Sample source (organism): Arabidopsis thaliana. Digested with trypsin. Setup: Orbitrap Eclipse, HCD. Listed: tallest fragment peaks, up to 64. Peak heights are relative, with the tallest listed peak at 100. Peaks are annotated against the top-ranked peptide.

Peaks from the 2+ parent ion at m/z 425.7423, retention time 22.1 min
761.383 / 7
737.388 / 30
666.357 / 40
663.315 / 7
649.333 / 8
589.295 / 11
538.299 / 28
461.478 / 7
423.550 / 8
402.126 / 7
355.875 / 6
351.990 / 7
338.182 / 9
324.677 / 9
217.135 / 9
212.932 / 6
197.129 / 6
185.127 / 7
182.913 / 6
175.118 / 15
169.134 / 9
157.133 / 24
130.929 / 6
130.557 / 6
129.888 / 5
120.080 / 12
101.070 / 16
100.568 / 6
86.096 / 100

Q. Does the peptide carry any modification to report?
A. No.

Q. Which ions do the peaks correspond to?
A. 86.096 is L/I immonium | 666.357 is y5 | 737.388 is y6 | 538.299 is y4 | 157.133 is a2 | 101.070 is Q immonium | 175.118 is y1 | 338.182 is y2 | 324.677 is y5-H2O++ | 649.333 is y5-NH3 | 185.127 is b2

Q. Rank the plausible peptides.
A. IAQSLYR
Confidence: 99%